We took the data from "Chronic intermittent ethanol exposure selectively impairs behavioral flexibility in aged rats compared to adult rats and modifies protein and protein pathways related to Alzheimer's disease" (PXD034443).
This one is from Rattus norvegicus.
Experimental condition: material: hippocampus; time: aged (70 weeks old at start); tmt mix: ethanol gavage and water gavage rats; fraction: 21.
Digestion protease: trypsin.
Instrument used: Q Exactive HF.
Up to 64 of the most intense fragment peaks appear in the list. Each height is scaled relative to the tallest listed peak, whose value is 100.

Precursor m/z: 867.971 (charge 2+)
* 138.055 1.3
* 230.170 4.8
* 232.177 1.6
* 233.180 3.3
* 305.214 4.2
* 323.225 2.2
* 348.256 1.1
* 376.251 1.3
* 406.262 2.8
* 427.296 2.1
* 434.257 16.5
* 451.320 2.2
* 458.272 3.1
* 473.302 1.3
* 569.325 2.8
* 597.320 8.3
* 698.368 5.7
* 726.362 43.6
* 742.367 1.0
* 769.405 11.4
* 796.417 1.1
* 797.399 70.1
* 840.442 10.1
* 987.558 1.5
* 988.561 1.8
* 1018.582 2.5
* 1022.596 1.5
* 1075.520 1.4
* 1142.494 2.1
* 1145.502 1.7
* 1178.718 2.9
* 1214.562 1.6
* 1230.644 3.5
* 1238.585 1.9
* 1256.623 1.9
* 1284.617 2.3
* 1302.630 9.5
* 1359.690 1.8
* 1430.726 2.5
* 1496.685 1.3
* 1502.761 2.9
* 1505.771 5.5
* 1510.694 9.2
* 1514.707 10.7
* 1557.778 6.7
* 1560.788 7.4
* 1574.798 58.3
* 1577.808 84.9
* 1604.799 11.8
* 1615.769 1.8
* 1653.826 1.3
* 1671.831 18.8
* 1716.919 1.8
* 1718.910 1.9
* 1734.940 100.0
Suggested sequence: no peptide assigned
Measured neutral mass: 1733.927 Da